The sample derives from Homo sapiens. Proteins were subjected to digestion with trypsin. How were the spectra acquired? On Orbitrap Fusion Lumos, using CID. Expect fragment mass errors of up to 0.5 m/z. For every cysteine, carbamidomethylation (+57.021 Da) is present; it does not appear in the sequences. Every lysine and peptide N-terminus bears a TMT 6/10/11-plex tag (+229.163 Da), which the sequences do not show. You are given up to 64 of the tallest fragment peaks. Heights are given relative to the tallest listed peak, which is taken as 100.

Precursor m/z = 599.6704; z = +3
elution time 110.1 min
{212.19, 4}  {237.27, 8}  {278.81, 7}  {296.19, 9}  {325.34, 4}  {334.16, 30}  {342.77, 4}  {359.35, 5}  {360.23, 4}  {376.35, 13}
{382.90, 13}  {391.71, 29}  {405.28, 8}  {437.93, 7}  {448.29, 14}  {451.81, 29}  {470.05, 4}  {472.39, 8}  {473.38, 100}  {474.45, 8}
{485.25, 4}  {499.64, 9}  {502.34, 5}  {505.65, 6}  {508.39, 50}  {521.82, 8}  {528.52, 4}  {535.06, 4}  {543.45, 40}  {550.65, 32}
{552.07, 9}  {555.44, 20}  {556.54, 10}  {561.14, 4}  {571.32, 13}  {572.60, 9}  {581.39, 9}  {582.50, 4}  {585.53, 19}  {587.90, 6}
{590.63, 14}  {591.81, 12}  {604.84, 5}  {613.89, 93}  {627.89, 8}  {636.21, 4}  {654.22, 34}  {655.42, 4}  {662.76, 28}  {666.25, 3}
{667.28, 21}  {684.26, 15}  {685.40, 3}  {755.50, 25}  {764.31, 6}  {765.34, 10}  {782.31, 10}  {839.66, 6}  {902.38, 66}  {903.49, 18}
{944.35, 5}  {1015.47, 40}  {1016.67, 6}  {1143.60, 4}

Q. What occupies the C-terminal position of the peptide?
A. It is lysine (K).

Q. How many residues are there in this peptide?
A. It contains 11 residues.

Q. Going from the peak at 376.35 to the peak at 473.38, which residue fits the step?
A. The gap is 97.03, which matches proline (P), residue mass 97.05.

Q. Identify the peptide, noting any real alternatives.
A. SLLPDFLQT[Phospho]PK
Estimated confidence: high, 99%
Next best: n/a

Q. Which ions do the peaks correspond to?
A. 376.35 = y1 +K, 473.38 = y2 +P, 237.27 = y2 2+, 782.31 = y4 +QT[Phospho], 391.71 = y4 2+, 448.29 = y5 2+ +L, 521.82 = y6 2+ +F, 627.89 = y8 2+ +PD, 684.26 = y9 2+ +L, 543.45 = b3 +SLL, 755.50 = b5 +PD, 451.81 = b6 2+ +F, 508.39 = b7 2+ +L, 1143.60 = b8 +Q, 572.60 = b8 2+, 359.35 = y1-NH3, 278.81 = y3-H3PO4 2+, 765.34 = y4-NH3, 342.77 = y4-H3PO4 2+, 499.64 = b7-H2O 2+, 613.89 = b9-H3PO4 2+, 654.22 = y3 or b9-H2O 2+, 662.76 = b9 2+ or b10-H3PO4 2+, 474.45 = y2 M+1

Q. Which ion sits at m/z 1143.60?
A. The identity of the m/z 1143.60 peak is b8: the first 8 residues (SLLPDFLQ), charge 1+.